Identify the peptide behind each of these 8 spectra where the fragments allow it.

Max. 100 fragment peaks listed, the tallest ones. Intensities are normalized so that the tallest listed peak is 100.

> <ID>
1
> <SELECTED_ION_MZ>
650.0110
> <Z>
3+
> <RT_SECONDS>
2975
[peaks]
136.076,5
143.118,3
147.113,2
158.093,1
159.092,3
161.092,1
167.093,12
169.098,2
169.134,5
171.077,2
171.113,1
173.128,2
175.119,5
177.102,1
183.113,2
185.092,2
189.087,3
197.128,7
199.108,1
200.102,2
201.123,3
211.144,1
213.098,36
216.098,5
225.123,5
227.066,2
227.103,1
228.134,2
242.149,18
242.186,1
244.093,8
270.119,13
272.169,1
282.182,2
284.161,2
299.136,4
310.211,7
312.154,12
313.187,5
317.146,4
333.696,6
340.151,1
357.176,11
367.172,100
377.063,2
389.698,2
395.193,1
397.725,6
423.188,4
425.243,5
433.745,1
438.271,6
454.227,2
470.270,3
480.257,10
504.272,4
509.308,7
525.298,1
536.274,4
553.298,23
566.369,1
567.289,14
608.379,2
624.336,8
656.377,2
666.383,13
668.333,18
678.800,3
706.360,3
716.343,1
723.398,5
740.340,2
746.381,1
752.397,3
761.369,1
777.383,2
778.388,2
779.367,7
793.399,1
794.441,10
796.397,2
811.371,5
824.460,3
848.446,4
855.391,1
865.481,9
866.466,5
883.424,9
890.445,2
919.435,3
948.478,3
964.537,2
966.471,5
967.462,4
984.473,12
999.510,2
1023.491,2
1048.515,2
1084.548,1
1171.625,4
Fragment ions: int. AV-CO at 143.118, int. TS-CO at 161.092, int. PV-CO at 169.134, int. TS-H2O at 171.077, int. AV at 171.113, int. VT-CO at 173.128, int. VT-H2O at 183.113, int. TS at 189.087, int. PV at 197.128, int. QA at 200.102, int. VT at 201.123, int. LP at 211.144, y1 at 213.098, int. SQ at 216.098, b2-NH3 at 225.123, b2 at 242.149, int. QD at 244.093, y2 at 270.119, int. TSQ-H2O at 299.136, int. PVL at 310.211, int. DPV at 312.154, int. LQA at 313.187, int. TSQ at 317.146, b3-NH3 at 340.151, b3 at 357.176, y3 at 367.172, y7-H2O++ at 389.698, int. DPVL at 425.243, int. PVLQ at 438.271, b4 at 454.227, y4 at 480.257, int. PVLQA at 509.308, b5-NH3 at 536.274, b5 at 553.298, y5 at 567.289, int. PVLQAV at 608.379, b6 at 666.383, y6 at 668.333, y7-H2O at 778.388, y7-NH3 at 779.367, b7 at 794.441, y7 at 796.397, b8-NH3 at 848.446, b8 at 865.481, y8 at 883.424, b9 at 964.537, y9-H2O at 966.471, y9 at 984.473
Assignment: IQDPVLQAVTSQTSLPGH[Carbamidomethyl] 90%
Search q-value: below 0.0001; From protein: tRNA (guanine-N(7)-)-methyltransferase (METTL1, Q9UBP6); Location: 259-276

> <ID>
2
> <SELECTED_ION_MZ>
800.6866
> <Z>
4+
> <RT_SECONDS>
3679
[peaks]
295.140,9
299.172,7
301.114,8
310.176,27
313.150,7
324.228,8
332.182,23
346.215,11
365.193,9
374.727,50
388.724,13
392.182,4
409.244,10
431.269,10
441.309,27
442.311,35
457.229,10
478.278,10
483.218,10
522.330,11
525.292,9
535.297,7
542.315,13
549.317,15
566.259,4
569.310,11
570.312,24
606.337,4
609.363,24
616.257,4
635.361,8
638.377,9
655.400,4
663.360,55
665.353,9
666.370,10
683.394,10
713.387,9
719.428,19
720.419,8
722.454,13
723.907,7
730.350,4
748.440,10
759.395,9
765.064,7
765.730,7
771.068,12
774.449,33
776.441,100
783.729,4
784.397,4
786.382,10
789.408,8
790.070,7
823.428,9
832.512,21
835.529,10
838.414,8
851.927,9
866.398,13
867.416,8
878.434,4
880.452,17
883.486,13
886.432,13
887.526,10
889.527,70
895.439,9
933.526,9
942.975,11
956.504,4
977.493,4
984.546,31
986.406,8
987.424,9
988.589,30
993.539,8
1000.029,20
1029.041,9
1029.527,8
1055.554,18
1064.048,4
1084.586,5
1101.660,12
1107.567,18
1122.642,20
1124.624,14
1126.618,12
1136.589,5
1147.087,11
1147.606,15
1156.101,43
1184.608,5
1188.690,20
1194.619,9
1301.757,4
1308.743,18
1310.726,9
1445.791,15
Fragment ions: int. PSQ-H2O at 295.140, b3 at 299.172, y2 at 310.176, int. PSQ at 313.150, int. ILP at 324.228, b6++ at 332.182, int. LHN at 365.193, b7++ at 388.724, y3 at 409.244, int. LLHN at 478.278, y4 at 522.330, b5 at 549.317, y5 at 609.363, int. PSQSTD at 616.257, a6 at 635.361, b6 at 663.360, y6 at 722.454, y21+++ at 771.068, b7 at 776.441, y7 at 835.529, b8 at 889.527, y17++ at 956.504, y18++ at 1000.029, y19-NH3++ at 1055.554, y19++ at 1064.048, y20++ at 1107.567, y10 at 1122.642, y21-H2O++ at 1147.087, y21++ at 1156.101, y12 at 1308.743, y13 at 1445.791
Assignment: [Carbamidomethyl]-AGLLHNILPSQSTDLHHSVGTELLSLVYK 70%

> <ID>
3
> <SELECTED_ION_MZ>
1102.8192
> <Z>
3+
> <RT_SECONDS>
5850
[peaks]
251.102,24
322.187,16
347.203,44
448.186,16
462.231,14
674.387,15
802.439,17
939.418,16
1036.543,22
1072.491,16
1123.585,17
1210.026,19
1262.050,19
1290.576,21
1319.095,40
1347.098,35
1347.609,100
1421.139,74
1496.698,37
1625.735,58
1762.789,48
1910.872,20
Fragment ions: b2 at 251.102, y3 at 347.203, b4-H2O at 448.186, y4 at 462.231, y6 at 674.387, y7 at 802.439, y9 at 1036.543, y18++ at 1072.491, y10 at 1123.585, y24++ at 1347.098, y24++ M+1 at 1347.609, y13 at 1496.698, y14 at 1625.735, y15 at 1762.789
Assignment: YSSQFGGGSQYAYFHEEDESSFQLVDTAR as its M+1 isotope 70% / YSSQFGGGSQ[Deamidated]YAYFHEEDESSFQLVDTAR 20%
From protein: Eukaryotic translation initiation factor 3 subunit D (EIF3D, O15371); Location: 59-87

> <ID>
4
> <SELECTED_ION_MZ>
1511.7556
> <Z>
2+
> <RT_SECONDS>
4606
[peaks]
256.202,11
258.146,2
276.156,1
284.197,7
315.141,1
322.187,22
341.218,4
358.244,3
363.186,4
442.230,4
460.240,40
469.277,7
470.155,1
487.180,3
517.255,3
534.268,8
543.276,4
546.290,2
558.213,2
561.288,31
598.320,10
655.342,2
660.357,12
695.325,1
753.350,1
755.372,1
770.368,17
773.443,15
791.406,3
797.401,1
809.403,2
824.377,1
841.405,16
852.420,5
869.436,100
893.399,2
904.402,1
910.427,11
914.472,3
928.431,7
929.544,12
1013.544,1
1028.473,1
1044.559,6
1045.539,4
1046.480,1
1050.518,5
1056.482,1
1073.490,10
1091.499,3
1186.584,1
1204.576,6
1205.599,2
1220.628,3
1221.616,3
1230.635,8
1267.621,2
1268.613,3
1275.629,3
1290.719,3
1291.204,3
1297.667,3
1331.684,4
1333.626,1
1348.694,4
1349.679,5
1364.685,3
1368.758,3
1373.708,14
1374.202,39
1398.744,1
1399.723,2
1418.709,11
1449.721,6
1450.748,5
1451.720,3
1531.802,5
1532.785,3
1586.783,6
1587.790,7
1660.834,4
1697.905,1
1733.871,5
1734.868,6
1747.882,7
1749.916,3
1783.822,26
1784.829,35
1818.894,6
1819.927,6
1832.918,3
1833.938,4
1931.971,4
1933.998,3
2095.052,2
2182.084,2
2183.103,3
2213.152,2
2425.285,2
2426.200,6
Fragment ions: a2 at 256.202, y2-H2O at 258.146, y2 at 276.156, b2 at 284.197, b3 at 341.218, y3 at 363.186, y4-H2O at 442.230, y4 at 460.240, b4 at 469.277, y5-H2O at 543.276, y5 at 561.288, b5 at 598.320, b6 at 655.342, y6 at 660.357, b7-NH3 at 753.350, b7 at 770.368, y7 at 773.443, b8-NH3 at 824.377, b8 at 841.405, b9-H2O at 910.427, b9 at 928.431, y10 at 1044.559, b10-H2O at 1073.490, b10 at 1091.499, b11-H2O at 1186.584, b11 at 1204.576, y11 at 1230.635, y24-H2O++ at 1268.613, b12 at 1275.629, y12 at 1331.684, y13 at 1418.709, y14 at 1531.802, b15-H2O at 1586.783, b15-H2O M+1 at 1587.790, y15 at 1660.834, y16 at 1747.882, y17 at 1818.894, y18 at 1931.971, y19 at 2095.052, y20 at 2182.084, y20 M+1 at 2183.103
Assignment: [Carbamidomethyl]-ILGQEGDASYLASEISTWDGVIVTPSEK 70%

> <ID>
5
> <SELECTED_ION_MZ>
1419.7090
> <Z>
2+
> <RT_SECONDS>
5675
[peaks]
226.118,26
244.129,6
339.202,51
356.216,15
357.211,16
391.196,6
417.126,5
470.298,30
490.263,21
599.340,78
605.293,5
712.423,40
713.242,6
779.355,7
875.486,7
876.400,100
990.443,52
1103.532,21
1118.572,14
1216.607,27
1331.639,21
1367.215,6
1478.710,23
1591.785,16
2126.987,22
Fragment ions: b2-H2O at 226.118, b2 at 244.129, b3-H2O at 339.202, int. LLE at 356.216, b3 at 357.211, y3 at 391.196, b4 at 470.298, y4 at 490.263, b5 at 599.340, y5 at 605.293, b6 at 712.423, y7 at 779.355, b7 at 875.486, y8 at 876.400, y9 at 990.443, y10 at 1103.532, b9 at 1118.572, y11 at 1216.607, y12 at 1331.639, y13 at 1478.710, y14 at 1591.785, y18 at 2126.987
Assignment: [Carbamidomethyl]-VSLLEIYNEELFDLLNPSSDVSER 75%

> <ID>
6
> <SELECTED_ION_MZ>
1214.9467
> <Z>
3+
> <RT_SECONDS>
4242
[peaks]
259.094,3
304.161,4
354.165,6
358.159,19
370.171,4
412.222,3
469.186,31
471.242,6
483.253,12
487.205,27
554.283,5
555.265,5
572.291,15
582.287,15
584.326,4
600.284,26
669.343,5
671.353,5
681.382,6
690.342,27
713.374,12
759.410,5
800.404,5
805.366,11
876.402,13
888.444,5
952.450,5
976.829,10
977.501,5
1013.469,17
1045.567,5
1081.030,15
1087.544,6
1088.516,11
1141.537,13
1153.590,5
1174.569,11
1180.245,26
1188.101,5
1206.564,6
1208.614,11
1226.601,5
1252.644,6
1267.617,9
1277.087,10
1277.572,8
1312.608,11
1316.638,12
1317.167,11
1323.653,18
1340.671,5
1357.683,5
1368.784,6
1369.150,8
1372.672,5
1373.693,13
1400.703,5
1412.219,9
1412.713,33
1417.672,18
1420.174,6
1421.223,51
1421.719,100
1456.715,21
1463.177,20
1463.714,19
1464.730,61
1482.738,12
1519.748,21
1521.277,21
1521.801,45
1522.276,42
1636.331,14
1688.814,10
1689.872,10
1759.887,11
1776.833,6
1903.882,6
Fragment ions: int. EE at 259.094, b3-H2O at 354.165, int. LED at 358.159, b4-H2O at 469.186, int. LEDL at 471.242, b4 at 487.205, a5 at 572.291, b5-H2O at 582.287, b5 at 600.284, int. PLEELV at 681.382, y5 at 690.342, b6 at 713.374, b7 at 800.404, y6 at 805.366, y7 at 876.402, y15++ at 888.444, y16++ at 952.450, y8 at 1013.469, y18++ at 1081.030, y9 at 1141.537, precursor-NH3+++ at 1208.614, y23++ at 1372.672, y24-H2O++ at 1412.219, y24-NH3++ at 1412.713, y11 at 1417.672, y24++ at 1421.223, y24++ M+1 at 1421.719, y25++ at 1464.730, y26++ at 1521.277, y14 at 1688.814, y16 at 1903.882
Assignment: ELEDLLSPLEELVKEQSGTIYLQHADEEREK as its M+2 isotope 99%
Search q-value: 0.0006; From protein: Nuclear pore glycoprotein p62 (NUP62, P37198); Location: 402-432

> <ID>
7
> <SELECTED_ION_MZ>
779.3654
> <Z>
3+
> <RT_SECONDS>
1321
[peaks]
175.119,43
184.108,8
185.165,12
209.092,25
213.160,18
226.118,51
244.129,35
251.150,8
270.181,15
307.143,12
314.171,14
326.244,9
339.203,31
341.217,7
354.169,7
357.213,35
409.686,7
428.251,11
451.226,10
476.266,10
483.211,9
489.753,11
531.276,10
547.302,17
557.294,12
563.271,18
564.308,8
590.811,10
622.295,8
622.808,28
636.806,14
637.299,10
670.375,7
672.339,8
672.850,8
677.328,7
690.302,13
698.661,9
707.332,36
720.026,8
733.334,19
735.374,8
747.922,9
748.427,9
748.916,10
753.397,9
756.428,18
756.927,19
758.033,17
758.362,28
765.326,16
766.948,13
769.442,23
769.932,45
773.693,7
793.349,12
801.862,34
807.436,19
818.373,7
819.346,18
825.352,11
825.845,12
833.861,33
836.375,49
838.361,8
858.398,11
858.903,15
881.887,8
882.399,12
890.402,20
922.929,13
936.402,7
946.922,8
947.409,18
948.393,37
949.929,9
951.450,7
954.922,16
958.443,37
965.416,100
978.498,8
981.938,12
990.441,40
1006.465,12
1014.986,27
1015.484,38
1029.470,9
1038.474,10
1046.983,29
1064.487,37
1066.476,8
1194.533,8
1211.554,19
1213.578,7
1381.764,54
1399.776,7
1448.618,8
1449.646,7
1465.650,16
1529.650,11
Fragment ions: b2-H2O at 226.118, b2 at 244.129, y2 at 307.143, int. LAE at 314.171, b3-H2O at 339.203, b3 at 357.213, b4 at 428.251, int. AELH at 451.226, b9++ at 489.753, b5 at 557.294, b6 at 670.375, y12++ at 765.326, precursor-NH3+++ at 773.693, b7 at 807.436, y13-NH3++ at 825.352, y13++ at 833.861, y14-NH3++ at 881.887, y14++ at 890.402, y15++ at 954.922, b9 at 978.498, y16++ at 990.441, b17-H2O++ at 1006.465, b17++ at 1015.484, y17-NH3++ at 1038.474, y17++ at 1046.983, y12 at 1529.650
Assignment: DKLAELHGNM[Carbamidomethyl]FVEEC[Carbamidomethyl]AKC[Carbamidomethyl]K 35% / DKLAELHGNMFVEEC[Carbamidomethyl]AK[Carbamidomethyl]C[Carbamidomethyl]K 20% / DKLAELHGNMFVE[Carbamidomethyl]EC[Carbamidomethyl]AKC[Carbamidomethyl]K 5% / DKLAELHGNMFVEE[Carbamidomethyl]C[Carbamidomethyl]AKC[Carbamidomethyl]K 5%

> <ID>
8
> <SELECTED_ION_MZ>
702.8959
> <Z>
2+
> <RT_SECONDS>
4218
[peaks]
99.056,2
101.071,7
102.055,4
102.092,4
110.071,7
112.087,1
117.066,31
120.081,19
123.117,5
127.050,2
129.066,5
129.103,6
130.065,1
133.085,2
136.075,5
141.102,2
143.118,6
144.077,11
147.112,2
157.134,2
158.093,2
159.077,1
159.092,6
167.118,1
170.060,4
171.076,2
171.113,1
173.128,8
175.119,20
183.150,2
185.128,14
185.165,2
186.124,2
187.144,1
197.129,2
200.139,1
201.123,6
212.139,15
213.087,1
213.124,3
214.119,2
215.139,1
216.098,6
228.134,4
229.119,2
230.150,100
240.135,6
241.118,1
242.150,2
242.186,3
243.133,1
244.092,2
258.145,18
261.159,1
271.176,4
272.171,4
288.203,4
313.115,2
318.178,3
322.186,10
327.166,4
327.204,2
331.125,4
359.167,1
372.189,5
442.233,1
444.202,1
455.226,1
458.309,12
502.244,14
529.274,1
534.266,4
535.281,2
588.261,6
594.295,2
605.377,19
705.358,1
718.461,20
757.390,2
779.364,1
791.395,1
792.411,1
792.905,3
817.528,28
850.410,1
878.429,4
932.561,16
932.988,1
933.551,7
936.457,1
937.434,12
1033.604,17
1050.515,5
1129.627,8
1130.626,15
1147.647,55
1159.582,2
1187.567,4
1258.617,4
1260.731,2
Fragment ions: immonium R-NH3 at 112.087, a1 at 117.066, immonium F at 120.081, int. GL-CO at 143.118, y1-NH3 at 158.093, int. GL at 171.113, y1 at 175.119, int. LN-CO at 200.139, int. NT at 216.098, int. LN at 228.134, a2 at 230.150, b2-H2O at 240.135, b2 at 258.145, int. LF at 261.159, y2-NH3 at 271.176, y2 at 288.203, int. NTD-H2O at 313.115, int. LFG at 318.178, int. NTD at 331.125, b3 at 372.189, b4-H2O at 455.226, y4 at 458.309, b5 at 588.261, y5 at 605.377, y6 at 718.461, y7 at 817.528, y8 at 932.561, y9 at 1033.604, y10-H2O at 1129.627, y10-NH3 at 1130.626, y10 at 1147.647, y11 at 1260.731
Assignment: [Carbamidomethyl]-SLNTDVLFGLLR 75%

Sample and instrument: The sample was taken from Homo sapiens. Sample conditions: strain: HEK293T; material: cells; treatment: paclitaxel (mitotic arrest); time: mitosis; medium: DMEM with 10% fetal bovine serum; extract: anti-FLAG immunoprecipitation, in-gel digest. Proteins were proteolysed with trypsin. Fragment spectra were generated by HCD and measured on Q Exactive HF.